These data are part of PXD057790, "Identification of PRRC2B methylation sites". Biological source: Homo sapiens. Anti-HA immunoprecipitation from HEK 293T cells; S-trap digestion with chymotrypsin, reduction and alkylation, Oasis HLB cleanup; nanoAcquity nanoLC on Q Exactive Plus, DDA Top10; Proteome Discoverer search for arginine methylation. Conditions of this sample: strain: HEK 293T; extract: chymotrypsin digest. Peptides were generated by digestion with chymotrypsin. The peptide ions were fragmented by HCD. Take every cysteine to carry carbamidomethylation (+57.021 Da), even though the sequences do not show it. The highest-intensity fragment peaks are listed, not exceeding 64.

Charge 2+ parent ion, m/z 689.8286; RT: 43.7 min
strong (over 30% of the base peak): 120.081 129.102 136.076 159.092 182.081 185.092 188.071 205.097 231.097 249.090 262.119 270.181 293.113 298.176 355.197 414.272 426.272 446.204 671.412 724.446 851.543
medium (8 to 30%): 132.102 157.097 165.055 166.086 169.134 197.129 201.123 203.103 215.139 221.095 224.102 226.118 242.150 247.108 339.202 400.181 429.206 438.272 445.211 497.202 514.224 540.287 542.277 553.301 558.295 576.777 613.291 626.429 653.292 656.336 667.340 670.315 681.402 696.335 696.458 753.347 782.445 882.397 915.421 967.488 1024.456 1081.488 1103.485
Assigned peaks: 182.081 y1 +Y; 753.347 y6; 1024.456 y9 +PSS; 1081.488 y10 +G; 185.092 b2 +(ac)-AA; 298.176 b3 +L; 355.197 b4 +G; 967.488 b10; 293.113 y2-H2O; 157.097 a2; 270.181 a3; 242.150 int ALG; 339.202 int ALGP; 400.181 int PSSQ; 429.206 int SQNV; 514.224 int PSSQN; 613.291 int PSSQNV; 136.076 imm. Y
Sequences that fit:
* (ac)-AALGPSSQNVTEY 99%
Chemical formula: C59H91N15O23; Monoisotopic mass: 1377.6412 Da; Mass error: +1.0 ppm; Share of listed intensity explained: 34%; Bonds covered: 6 of 12; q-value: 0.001; From protein: General transcription factor IIF subunit 1 (GTF2F1, P35269); Species: Homo sapiens; Precursor neutral mass: 1377.643 Da; Residues the ladder does not order: A1-A2, P5-S7, Q8-V10, T11-E12